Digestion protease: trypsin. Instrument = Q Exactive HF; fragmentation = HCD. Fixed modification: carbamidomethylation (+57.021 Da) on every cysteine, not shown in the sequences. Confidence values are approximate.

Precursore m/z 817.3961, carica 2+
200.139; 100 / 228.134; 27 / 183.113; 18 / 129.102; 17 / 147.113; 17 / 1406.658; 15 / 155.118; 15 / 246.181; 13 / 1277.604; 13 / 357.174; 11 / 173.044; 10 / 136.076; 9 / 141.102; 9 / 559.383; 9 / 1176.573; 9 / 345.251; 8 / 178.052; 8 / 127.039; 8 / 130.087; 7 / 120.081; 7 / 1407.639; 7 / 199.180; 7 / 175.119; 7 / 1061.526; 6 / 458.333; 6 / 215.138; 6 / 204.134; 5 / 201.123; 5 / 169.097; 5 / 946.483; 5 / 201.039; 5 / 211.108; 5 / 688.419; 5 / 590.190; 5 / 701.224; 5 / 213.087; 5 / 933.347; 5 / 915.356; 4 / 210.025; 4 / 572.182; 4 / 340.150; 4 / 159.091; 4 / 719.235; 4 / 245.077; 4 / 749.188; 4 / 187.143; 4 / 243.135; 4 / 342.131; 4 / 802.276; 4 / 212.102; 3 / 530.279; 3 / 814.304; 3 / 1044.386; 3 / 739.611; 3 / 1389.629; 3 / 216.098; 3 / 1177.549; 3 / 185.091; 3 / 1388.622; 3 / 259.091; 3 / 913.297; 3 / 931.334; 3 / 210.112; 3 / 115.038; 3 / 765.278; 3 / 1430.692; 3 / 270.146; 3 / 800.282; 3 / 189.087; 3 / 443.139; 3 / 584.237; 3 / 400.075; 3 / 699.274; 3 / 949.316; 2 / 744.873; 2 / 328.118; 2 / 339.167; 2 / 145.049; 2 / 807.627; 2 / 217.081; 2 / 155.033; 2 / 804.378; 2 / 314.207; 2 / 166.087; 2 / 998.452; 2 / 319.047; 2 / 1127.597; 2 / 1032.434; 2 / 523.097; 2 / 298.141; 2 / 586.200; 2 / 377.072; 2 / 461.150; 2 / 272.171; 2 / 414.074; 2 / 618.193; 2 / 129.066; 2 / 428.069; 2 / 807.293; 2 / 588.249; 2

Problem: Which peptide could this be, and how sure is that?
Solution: NIETDDEEETLVVK, 99%

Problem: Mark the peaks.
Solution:
- y1-H2O, 129.102
- y1-NH3, 130.087
- y1, 147.113
- internal TL-CO, 187.143
- internal TD-CO, 189.087
- a2, 200.139
- b2-NH3, 211.108
- internal TL, 215.138
- internal TD, 217.081
- b2, 228.134
- internal IE, 243.135
- internal DE, 245.077
- y2, 246.181
- internal EE, 259.091
- internal TLV, 314.207
- b3-H2O, 339.167
- b3-NH3, 340.150
- y3, 345.251
- b3, 357.174
- y4, 458.333
- internal ETDD, 461.150
- y5, 559.383
- y6, 688.419
- b7-NH3, 800.282
- y9, 1061.526
- y10, 1176.573
- y11, 1277.604
- b12, 1388.622
- y12-NH3, 1389.629
- y12, 1406.658